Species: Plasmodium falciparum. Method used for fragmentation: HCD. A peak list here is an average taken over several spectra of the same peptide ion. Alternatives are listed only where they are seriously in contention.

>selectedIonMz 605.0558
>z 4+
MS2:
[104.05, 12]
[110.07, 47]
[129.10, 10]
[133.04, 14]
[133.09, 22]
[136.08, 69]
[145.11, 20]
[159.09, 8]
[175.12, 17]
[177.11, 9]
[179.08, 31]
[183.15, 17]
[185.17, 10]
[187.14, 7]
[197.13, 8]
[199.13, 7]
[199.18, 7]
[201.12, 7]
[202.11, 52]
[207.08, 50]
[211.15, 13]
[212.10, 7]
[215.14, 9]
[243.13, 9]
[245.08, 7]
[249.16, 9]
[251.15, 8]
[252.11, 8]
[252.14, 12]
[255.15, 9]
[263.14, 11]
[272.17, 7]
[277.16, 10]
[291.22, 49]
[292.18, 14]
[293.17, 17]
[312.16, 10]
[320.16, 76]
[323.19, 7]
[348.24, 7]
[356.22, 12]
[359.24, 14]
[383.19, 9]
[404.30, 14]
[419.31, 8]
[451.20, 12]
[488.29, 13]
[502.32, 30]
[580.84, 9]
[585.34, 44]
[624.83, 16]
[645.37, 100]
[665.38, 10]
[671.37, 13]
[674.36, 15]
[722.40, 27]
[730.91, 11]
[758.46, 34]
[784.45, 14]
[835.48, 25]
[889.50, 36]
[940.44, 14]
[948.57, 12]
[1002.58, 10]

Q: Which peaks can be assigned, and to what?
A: 104.05 (M immonium), 110.07 (H immonium), 133.04 (C(cam) immonium), 136.08 (Y immonium), 145.11 (intact tag), 175.12 (y1), 292.18 (b1), 293.17 (y5++), 359.24 (y3), 488.29 (y4), 502.32 (b3), 585.34 (y5), 665.38 (b4), 722.40 (y6), 835.48 (y7), 940.44 (b6), 948.57 (y8)

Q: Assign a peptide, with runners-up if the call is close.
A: [iTRAQ4plex]-FPIYC[Carbamidomethyl]DMFNHLIHPEALR [0.99]

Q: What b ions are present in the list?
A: b1, b3, b4 and b6.

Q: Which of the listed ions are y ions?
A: y1, y3, y4, y5, y6, y7 and y8.

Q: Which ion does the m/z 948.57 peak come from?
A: The annotation at m/z 948.57 is y8, which stands for the last 8 residues (LIHPEALR), charge 1+.